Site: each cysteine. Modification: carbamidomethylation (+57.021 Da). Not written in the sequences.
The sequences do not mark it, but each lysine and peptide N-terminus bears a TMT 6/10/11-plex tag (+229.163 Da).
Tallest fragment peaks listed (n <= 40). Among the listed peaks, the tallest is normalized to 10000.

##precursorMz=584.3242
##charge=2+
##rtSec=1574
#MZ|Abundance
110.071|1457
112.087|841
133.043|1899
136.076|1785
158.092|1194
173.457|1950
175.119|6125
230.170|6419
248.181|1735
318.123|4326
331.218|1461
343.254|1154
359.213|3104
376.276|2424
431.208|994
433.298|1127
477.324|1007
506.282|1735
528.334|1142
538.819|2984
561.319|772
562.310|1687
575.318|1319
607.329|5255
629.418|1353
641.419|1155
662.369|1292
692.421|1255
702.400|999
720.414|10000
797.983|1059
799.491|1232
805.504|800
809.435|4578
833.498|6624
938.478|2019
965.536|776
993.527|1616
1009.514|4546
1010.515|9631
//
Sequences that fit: {"EFTLLCR": 0.99}
PTMs: only the fixed ones
Matched intensity: 62%
Taxon: Homo sapiens
Measured neutral mass: 1166.634 Da
Residues the ladder does not order: none
Fragment matches: 720.414 is b4, 833.498 is b5, 230.170 is whole tag, 175.119 is y1, 607.329 is b3, 809.435 is y6, 318.123 is y2-NH3, 359.213 is b1, 133.043 is imm C(cam), 506.282 is b2, 993.527 is b6, 331.218 is a1, 575.318 is prec-H2O^2+, 662.369 is y5, 692.421 is a4, 158.092 is y1-NH3, 702.400 is b4-H2O, 431.208 is y3-NH3, 112.087 is imm R-NH3, 805.504 is a5, 965.536 is a6, 561.319 is y4

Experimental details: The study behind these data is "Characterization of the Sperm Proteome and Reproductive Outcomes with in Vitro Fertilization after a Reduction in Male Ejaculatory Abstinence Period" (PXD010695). Organism of origin: Homo sapiens. Recorded for this sample: material: sperm from semen; clinical group: normal. The digestion used trypsin. Which instrument and fragmentation? Orbitrap Fusion and HCD.